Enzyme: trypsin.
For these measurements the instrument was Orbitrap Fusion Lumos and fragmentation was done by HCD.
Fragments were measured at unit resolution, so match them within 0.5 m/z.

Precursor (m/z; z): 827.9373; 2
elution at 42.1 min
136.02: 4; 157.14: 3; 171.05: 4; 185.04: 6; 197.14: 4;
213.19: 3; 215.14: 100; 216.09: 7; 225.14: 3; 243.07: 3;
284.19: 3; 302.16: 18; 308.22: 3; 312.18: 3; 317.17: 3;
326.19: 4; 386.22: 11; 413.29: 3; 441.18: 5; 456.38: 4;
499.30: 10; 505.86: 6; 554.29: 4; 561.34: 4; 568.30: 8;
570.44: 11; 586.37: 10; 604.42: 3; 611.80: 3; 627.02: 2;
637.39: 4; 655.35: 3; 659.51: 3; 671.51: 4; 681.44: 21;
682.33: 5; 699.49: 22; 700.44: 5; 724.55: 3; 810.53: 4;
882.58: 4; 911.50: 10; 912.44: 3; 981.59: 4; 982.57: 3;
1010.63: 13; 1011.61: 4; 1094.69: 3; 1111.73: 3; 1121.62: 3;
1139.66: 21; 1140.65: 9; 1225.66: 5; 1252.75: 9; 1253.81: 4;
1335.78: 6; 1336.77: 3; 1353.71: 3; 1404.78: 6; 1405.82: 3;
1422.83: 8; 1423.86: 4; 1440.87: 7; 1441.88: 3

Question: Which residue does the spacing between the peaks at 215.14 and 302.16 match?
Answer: Gap of 87.02 observed, consistent with residue mass 87.03 for serine (S).

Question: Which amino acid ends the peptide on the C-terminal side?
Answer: V, valine.

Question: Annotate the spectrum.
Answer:
  215.14 y2 +PV
  302.16 y3 +S
  386.22 b3 +TFH
  499.30 b4 +L
  586.37 b5 +S
  699.49 b6 +L
  911.50 b8 +PD
  1010.63 b9 +V
  1139.66 b10 +E
  570.44 b10^2
  1252.75 b11 +L
  1353.71 b12 +T
  1440.87 b13 +S
  197.14 y2-H2O
  284.19 y3-H2O
  568.30 b5-H2O
  681.44 b6-H2O
  1121.62 b10-H2O
  1335.78 b12-H2O
  1422.83 b13-H2O
  671.51 a6
  1111.73 a10
  682.33 b6-H2O 13C
  700.44 b6 13C
  912.44 b8 13C
  1011.61 b9 13C
  1140.65 b10 13C
  1253.81 b11 13C
  1336.77 b12-H2O 13C
  1423.86 b13-H2O 13C
  1441.88 b13 13C

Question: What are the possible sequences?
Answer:
#1 TFHLSLPDVELTSPV - very strong, 99%

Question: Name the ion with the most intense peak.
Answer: m/z 215.14 is due to y2, that is, the last 2 residues (PV), charge 1+.

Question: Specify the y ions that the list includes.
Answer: y2 and y3.

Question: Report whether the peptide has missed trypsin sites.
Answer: No missed sites.